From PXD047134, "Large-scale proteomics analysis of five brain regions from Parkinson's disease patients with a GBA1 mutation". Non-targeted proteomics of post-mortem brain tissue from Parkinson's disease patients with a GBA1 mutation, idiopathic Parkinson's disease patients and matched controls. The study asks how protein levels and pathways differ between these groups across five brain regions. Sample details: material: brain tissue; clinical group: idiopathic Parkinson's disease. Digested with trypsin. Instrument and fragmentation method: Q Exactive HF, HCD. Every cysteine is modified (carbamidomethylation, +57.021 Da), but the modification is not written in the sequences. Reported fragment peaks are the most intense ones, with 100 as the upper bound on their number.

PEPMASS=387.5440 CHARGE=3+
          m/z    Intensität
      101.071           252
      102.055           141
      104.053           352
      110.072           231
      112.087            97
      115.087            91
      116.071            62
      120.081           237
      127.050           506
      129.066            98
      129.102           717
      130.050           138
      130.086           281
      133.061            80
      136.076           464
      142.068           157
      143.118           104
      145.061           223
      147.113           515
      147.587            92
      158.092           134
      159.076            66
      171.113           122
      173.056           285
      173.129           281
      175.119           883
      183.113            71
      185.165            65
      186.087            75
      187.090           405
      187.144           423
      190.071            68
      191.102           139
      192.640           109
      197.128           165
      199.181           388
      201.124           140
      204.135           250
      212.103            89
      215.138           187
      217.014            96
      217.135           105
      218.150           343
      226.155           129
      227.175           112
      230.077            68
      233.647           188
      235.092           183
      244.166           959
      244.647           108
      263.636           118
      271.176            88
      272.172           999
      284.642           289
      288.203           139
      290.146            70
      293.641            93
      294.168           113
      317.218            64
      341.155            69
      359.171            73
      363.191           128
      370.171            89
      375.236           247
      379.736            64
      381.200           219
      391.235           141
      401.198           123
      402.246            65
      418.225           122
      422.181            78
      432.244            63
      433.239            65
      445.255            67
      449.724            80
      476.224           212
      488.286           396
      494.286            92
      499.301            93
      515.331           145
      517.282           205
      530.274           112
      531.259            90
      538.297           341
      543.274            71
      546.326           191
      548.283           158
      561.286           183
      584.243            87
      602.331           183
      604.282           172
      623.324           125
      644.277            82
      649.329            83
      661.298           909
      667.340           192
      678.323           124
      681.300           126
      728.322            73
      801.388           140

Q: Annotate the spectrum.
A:
  175.119 y1
  288.203 y2
  375.236 y3
  538.297 y4
  667.340 y5
  294.168 b2
  147.587 b2²⁺
  381.200 b3
  191.102 b3²⁺
  494.286 b4
  623.324 b5
  158.092 y1-NH3
  271.176 y2-NH3
  649.329 y5-H2O
  363.191 b3-H2O
  102.055 imm(E)
  110.072 imm(H)
  112.087 imm(R-NH3)
  136.076 imm(Y)

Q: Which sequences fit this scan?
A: RHSLEYSLR (high, 99%)

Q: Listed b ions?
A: b2, b3, b4 and b5.

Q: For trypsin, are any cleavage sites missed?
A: The number of missed sites is 1: after R1.

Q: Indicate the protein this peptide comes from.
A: Limbic system-associated membrane protein (LSAMP, Q13449), residues 89 to 97.